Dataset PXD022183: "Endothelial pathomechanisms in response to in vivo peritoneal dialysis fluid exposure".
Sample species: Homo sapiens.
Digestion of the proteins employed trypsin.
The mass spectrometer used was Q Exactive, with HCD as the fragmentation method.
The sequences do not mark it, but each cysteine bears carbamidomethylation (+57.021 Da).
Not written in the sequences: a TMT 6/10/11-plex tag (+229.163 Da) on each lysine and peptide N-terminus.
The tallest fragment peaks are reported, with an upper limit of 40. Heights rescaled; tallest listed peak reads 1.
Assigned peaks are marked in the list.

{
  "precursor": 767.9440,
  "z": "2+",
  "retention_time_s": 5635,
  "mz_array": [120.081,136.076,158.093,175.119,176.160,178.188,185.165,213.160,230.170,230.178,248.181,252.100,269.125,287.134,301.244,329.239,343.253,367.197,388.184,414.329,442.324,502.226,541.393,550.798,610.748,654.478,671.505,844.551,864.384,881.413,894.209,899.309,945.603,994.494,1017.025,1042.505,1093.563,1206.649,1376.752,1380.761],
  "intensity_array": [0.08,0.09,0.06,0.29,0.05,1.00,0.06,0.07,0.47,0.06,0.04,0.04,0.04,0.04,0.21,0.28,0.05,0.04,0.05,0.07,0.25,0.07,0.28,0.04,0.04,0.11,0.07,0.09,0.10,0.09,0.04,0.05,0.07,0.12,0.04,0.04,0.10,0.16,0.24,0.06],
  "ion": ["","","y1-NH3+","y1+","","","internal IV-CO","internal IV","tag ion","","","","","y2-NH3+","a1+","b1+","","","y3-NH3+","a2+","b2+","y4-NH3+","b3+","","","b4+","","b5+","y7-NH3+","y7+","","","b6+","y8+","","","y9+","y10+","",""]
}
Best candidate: VIVLW(+3.99)TANTER
Chance of being right: 0.90
Mods: oxidation to kynurenine on W5 | Monoisotopic mass: 1533.8718 Da | Mass error: +1.1 ppm | Share of listed intensity explained: 59% | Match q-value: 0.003 | Protein's organism: Homo sapiens | Residues the ladder does not order: A7-E10